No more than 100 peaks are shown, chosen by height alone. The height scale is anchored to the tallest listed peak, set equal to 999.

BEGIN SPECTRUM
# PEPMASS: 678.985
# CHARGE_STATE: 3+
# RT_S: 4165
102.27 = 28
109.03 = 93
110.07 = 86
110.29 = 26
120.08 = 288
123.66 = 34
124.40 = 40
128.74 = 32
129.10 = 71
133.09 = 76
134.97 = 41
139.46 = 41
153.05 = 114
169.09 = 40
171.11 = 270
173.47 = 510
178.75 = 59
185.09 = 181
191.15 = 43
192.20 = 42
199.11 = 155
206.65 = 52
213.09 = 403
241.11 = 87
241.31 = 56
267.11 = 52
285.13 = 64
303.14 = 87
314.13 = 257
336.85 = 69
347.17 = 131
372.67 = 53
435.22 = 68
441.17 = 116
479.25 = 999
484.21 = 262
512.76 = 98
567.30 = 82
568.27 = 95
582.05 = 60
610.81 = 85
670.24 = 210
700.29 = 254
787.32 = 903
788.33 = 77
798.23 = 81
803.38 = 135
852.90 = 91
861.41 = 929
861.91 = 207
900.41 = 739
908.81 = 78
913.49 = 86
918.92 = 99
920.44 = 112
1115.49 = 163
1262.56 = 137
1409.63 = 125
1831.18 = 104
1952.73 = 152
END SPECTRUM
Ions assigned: 484.21: y5+, 700.29: y7+ +SE, 787.32: y8+ +S, 900.41: y9+ +L, 1115.49: y11+ +SQ, 1262.56: y12+ +F, 1409.63: y13+ +F, 861.41: y16++ +PSK, 918.92: y17++ +D, 199.11: b2+ +TP, 314.13: b3+ +D, 920.44: b8+, 568.27: b10++ +SQ, 852.90: y16-NH3++, 171.11: a2+, 185.09: PS internal, 213.09: PD internal, 267.11: EH internal, 441.17: SSEH internal, 110.07: imm H, 120.08: imm F, 861.91: y16++ 13C
ID: TPDPSKFFSQLSSEHGGDV (99%)
PTMs: none; Molecular formula: C89H131N23O32; Theoretical neutral mass: 2033.9330 Da; Share of listed intensity explained: 58%; Backbone bonds with an ion: 9 of 18; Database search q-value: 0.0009; Protein: Interleukin-2 receptor subunit beta (IL2RB, P14784); Taxon: Homo sapiens; Neutral mass: 2033.933 Da

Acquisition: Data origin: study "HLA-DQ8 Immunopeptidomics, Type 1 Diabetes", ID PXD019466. Sample origin: Homo sapiens. Recorded for this sample: material: B lymphoblastoid cells (EBV-transformed), HLA-DQ8 immunopurified peptides; extract: anti-HLA-DQ immunoaffinity, acid elution. Undigested sample; no protease applied. Data acquired on Orbitrap Fusion.